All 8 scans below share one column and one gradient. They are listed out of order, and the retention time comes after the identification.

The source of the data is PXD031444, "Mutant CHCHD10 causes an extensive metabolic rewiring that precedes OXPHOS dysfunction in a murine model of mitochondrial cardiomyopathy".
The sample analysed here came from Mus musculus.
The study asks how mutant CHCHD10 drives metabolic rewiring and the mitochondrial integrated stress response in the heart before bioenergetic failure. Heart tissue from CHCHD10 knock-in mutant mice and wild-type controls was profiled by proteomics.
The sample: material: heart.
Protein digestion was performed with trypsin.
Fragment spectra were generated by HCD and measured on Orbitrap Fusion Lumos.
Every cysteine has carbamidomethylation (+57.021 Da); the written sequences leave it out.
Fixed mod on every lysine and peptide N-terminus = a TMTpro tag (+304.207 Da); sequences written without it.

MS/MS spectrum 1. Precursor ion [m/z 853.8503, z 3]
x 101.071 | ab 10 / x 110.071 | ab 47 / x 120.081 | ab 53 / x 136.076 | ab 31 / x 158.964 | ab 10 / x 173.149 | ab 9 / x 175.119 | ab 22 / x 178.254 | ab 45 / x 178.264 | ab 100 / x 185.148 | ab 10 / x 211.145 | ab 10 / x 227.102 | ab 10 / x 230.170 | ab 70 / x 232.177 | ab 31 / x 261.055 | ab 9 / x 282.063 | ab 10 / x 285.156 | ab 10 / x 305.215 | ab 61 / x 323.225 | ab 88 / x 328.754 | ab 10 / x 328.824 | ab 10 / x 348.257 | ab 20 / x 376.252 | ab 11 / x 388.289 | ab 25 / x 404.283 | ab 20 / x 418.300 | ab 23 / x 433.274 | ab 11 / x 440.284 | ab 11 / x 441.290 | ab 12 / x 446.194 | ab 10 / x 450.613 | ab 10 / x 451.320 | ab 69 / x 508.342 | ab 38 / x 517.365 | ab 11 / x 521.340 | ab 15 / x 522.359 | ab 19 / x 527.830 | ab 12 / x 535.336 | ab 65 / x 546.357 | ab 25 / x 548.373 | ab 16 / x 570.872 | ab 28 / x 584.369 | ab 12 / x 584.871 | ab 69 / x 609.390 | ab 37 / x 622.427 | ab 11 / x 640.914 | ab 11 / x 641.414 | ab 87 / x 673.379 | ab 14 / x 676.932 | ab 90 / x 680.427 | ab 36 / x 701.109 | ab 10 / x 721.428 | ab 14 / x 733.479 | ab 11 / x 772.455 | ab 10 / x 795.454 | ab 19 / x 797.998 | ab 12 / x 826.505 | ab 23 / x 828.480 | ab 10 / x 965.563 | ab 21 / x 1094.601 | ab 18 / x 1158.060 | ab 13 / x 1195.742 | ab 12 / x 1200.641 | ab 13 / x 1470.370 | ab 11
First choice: GKFQVIAIEGLDATGK, probability 99%
Identified fragments:
101.071  imm Q
120.081  imm F
305.215  whole tag
451.320  y1
508.342  y2
535.336  b4++
584.871  b5++
609.390  y3
641.414  b6++
676.932  b7++
680.427  y4
733.479  b8++
795.454  y5
797.998  b9++
826.505  b10++
965.563  y7
1094.601  y8
Retention time: 81.6 min

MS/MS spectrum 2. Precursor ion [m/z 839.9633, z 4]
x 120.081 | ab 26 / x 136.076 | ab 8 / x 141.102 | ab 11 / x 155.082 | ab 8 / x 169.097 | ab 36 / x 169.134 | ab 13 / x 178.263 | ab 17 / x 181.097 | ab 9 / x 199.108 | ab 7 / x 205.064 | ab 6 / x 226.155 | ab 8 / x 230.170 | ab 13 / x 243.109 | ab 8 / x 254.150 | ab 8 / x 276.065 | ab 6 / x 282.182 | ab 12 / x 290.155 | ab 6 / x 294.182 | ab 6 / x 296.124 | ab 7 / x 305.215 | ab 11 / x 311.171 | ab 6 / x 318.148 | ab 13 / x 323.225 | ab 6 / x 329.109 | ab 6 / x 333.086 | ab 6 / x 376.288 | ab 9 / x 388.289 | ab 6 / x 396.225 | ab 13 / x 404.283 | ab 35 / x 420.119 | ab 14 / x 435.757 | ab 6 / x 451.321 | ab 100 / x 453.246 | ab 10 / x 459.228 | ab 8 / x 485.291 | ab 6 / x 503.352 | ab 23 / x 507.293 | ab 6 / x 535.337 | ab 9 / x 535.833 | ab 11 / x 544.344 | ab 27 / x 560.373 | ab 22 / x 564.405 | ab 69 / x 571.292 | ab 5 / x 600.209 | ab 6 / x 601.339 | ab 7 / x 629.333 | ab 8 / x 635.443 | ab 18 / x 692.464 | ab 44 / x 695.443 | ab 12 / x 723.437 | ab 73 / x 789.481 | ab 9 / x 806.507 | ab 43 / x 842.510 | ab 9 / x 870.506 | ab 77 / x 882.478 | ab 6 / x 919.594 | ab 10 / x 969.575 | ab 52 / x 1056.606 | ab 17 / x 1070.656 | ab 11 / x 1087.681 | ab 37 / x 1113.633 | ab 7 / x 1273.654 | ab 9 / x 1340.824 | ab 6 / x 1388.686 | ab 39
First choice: VVGYFVSGCDPTIM(ox)GIGPVPAINGALK, probability 99%
Identified fragments:
120.081  imm F
136.076  imm Y
141.102  int. PA-CO
155.082  int. GP
169.097  int. PA
181.097  int. PT-H2O
199.108  int. PT
205.064  int. M(ox)G
243.109  int. NGA
254.150  int. GPV
276.065  int. CD
282.182  int. PAI
294.182  int. PVP
305.215  whole tag
318.148  int. IM(ox)G
333.086  int. GCD
376.288  a1
396.225  int. PAIN
404.283  b1
420.119  int. SGCD
451.321  y1
453.246  int. PAING
459.228  int. PTIM(ox)
503.352  b2
535.833  y8-NH3++
544.344  y8++
560.373  b3
564.405  y2
629.333  int. PTIM(ox)GI
635.443  y3
692.464  y4
695.443  a4
723.437  b4
789.481  y5-NH3
806.507  y5
842.510  a5
870.506  b5
919.594  y6
969.575  b6
1056.606  b7
1070.656  y8-NH3
1087.681  y8
1113.633  b8
1273.654  b9
1340.824  y11
1388.686  b10
Retention time: 105.6 min

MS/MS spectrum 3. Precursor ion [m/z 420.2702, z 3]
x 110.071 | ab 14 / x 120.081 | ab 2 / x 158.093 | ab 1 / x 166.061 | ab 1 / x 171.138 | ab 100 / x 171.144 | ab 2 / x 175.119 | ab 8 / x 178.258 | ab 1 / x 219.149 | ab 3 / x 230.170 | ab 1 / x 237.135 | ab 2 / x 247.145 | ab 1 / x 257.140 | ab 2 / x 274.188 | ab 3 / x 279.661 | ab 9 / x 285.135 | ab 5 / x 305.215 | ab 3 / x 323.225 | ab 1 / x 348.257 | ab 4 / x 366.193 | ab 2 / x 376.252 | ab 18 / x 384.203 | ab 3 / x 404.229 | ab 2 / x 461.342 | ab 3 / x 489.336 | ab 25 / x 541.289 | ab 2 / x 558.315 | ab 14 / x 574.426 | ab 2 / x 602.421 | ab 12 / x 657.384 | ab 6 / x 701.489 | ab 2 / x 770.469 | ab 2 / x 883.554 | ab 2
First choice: ALLVHFVR, probability 99%
Identified fragments:
110.071  imm H
120.081  imm F
158.093  y1-NH3
175.119  y1
219.149  int. FV-CO
237.135  int. VH
247.145  int. FV
257.140  int. HF-CO
274.188  y2
279.661  y4++
285.135  int. HF
305.215  whole tag
348.257  a1
376.252  b1
384.203  int. VHF
404.229  y3-NH3
461.342  a2
489.336  b2
541.289  y4-NH3
558.315  y4
574.426  a3
602.421  b3
657.384  y5
701.489  b4
770.469  y6
883.554  y7
Retention time: 59.3 min

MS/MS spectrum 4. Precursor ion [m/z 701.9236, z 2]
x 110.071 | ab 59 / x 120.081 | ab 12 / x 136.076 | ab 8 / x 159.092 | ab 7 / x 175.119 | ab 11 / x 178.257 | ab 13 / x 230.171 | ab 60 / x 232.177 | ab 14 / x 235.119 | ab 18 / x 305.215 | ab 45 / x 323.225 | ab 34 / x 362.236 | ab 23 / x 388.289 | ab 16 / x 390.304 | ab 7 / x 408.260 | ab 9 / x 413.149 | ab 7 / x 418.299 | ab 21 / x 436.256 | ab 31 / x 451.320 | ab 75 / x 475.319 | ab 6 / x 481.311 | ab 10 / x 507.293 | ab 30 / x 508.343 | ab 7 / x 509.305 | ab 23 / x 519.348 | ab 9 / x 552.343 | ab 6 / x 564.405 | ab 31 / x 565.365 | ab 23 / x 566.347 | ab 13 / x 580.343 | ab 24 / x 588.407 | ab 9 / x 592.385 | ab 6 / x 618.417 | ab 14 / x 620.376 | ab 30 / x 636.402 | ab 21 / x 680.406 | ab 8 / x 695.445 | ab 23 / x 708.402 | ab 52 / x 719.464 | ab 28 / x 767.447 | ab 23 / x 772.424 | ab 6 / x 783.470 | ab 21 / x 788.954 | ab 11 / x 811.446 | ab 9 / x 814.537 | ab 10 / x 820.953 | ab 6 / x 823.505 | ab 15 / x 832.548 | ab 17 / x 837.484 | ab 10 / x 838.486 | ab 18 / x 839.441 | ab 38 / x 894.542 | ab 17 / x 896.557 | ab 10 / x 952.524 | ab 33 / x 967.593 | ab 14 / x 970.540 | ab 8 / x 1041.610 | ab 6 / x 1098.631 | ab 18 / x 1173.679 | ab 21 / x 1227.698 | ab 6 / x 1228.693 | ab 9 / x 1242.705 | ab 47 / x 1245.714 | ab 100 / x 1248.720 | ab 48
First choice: MALFAGGK, probability 99%
Identified fragments:
120.081  imm F
305.215  whole tag
408.260  a1
436.256  b1
451.320  y1
507.293  b2
508.343  y2
565.365  y3
592.385  a3
620.376  b3
636.402  y4
767.447  b4
783.470  y5
838.486  b5
896.557  y6
952.524  b7
967.593  y7
Retention time: 64.8 min

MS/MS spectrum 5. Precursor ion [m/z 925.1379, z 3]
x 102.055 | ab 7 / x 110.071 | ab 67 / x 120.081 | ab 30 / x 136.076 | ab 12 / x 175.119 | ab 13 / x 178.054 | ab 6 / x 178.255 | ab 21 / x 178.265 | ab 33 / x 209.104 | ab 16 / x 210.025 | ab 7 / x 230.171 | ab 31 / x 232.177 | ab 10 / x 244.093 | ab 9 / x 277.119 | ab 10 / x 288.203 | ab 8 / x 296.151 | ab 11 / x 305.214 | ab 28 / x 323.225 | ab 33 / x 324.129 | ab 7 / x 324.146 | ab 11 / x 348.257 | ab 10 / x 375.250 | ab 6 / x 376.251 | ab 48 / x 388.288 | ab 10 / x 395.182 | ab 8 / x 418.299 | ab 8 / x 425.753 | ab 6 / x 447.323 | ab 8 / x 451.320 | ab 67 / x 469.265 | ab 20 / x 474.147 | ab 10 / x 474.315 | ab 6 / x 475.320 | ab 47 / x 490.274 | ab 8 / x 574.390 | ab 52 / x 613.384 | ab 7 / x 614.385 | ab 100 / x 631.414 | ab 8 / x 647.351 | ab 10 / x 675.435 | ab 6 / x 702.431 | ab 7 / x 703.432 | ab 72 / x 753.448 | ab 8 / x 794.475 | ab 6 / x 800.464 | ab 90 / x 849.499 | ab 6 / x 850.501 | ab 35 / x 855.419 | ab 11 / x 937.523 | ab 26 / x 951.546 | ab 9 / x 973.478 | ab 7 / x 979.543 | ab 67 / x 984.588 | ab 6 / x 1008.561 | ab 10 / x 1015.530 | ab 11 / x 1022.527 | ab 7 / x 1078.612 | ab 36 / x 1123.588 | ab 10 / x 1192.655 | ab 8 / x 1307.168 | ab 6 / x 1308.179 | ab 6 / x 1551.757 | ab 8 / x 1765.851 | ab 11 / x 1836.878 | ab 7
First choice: AVVEFEVNEDDVDAHWYK, probability 99%
Identified fragments:
102.055  imm E
110.071  imm H
120.081  imm F
136.076  imm Y
209.104  int. AH
244.093  int. NE
277.119  int. EF
296.151  int. HW-CO
305.214  whole tag
324.129  int. DAH
324.146  int. HW
348.257  a1
376.251  b1
395.182  int. AHW
447.323  a2
451.320  y1
469.265  y4++
474.147  int. NEDD
475.320  b2
574.390  b3
614.385  y2
675.435  a4
703.432  b4
800.464  y3
850.501  b5
937.523  y4
951.546  a6
979.543  b6
1008.561  y5
1078.612  b7
1123.588  y6
1192.655  b8
1551.757  b11
1765.851  b13
1836.878  b14
Retention time: 76.1 min

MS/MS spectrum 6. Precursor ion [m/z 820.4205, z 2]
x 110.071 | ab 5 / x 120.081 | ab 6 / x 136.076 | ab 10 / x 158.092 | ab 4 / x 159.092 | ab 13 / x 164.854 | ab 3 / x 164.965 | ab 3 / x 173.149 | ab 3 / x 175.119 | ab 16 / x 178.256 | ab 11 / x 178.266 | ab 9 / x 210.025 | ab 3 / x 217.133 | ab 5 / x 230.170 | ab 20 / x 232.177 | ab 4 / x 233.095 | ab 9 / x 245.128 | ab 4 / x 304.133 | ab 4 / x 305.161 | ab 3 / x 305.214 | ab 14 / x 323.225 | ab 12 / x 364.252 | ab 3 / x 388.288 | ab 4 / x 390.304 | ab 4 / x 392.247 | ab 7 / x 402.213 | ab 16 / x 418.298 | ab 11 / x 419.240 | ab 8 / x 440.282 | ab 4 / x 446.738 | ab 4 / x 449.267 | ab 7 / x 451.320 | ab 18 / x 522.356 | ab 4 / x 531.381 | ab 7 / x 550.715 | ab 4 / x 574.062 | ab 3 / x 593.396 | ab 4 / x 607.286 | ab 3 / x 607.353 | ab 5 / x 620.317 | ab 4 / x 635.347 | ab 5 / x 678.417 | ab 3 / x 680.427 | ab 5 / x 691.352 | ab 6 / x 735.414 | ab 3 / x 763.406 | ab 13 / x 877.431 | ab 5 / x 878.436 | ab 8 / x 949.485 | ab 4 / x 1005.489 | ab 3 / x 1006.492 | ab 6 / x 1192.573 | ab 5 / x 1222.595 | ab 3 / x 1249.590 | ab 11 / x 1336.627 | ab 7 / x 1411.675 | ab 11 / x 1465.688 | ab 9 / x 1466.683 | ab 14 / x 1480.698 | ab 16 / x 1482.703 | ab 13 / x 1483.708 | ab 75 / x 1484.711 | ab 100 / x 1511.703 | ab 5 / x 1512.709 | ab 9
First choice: SGWQWAGGSPFR, probability 99%
Identified fragments:
120.081  imm F
158.092  y1-NH3
159.092  imm W
175.119  y1
305.161  y2-NH3
305.214  whole tag
364.252  a1
392.247  b1
402.213  y3-NH3
419.240  y3
449.267  b2
607.353  a3
620.317  y6
635.347  b3
691.352  y7
735.414  a4
763.406  b4
877.431  y8
949.485  b5
1005.489  y9
Retention time: 68.1 min

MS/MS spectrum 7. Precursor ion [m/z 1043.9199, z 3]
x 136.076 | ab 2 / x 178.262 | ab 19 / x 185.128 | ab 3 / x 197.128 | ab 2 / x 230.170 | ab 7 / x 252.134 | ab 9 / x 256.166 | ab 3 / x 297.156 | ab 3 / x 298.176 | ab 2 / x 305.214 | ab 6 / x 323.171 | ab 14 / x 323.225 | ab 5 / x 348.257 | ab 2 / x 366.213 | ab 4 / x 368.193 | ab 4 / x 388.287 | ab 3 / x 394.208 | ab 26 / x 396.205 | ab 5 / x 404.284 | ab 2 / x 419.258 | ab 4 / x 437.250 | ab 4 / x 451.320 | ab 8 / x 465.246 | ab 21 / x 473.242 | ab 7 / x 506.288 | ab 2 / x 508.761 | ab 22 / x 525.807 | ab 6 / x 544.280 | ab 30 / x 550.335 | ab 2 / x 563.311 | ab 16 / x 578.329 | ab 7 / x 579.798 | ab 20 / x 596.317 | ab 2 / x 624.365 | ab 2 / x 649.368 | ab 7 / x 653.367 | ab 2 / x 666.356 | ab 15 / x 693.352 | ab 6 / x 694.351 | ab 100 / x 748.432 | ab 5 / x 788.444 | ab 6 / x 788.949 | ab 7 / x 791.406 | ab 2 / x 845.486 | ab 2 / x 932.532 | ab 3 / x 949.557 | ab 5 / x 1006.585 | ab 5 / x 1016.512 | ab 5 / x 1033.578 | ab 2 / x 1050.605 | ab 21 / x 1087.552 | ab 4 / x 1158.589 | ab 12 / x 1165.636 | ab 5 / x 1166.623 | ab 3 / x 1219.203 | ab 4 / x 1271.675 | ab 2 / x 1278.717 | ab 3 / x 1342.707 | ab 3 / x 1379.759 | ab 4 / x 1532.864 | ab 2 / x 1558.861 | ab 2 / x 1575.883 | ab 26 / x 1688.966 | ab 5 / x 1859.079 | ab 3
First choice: NSGMPPGAAAIAVLPVTLDTPMNRK, probability 99%
Identified fragments:
185.128  int. AI
197.128  int. PV
252.134  int. PPG
256.166  int. AAI
297.156  int. PGAA
298.176  int. PVT
305.214  whole tag
323.171  int. PPGA
368.193  int. PGAAA
394.208  int. PPGAA
419.258  b1
451.320  y1
465.246  int. PPGAAA
506.288  b2
525.807  y6++
563.311  b3
666.356  a4
694.351  b4
788.444  y11++
788.949  y11++ isotope
791.406  b5
932.532  y5-NH3
949.557  y5
1016.512  b8
1033.578  y6-NH3
1050.605  y6
1087.552  b9
1158.589  b10
1165.636  y7
1271.675  b11
1278.717  y8
1342.707  b12
1379.759  y9
1558.861  y11-NH3
1575.883  y11
1688.966  y12
1859.079  y14
Retention time: 89.8 min

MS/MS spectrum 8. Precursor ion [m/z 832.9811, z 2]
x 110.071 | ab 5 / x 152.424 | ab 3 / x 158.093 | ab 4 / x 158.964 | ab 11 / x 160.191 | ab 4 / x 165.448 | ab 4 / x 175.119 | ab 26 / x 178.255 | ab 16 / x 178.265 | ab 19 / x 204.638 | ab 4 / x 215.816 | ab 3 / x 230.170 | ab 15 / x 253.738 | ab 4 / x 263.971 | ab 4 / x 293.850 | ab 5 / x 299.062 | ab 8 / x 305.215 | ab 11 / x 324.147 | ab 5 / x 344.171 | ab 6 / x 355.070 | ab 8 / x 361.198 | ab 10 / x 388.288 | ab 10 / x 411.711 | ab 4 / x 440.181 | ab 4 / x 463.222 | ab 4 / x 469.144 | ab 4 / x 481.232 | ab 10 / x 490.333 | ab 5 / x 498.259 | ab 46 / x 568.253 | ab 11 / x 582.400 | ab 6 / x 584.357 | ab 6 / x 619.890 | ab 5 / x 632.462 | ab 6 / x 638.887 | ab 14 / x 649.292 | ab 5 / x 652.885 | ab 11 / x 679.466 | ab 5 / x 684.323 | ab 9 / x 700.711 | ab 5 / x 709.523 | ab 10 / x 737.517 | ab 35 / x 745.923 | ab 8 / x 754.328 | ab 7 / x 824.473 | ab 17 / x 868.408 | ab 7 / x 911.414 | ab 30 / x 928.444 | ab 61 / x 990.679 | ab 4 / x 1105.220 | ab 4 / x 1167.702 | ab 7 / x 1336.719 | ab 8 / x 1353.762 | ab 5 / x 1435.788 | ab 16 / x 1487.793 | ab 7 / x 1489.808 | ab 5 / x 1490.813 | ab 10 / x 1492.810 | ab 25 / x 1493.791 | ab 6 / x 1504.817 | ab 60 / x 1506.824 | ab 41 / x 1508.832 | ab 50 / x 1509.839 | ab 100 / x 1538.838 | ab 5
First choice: KPFGEHWR, probability 95%
Identified fragments:
110.071  imm H
158.093  y1-NH3
175.119  y1
305.215  whole tag
344.171  y2-NH3
361.198  y2
481.232  y3-NH3
498.259  y3
568.253  int. PFGEH
584.357  b5++
652.885  b6++
684.323  y5
709.523  a1
737.517  b1
745.923  b7++
754.328  int. PFGEHW
824.473  parent-NH3++
911.414  y7-NH3
928.444  y7
1167.702  b5
Retention time: 32.5 min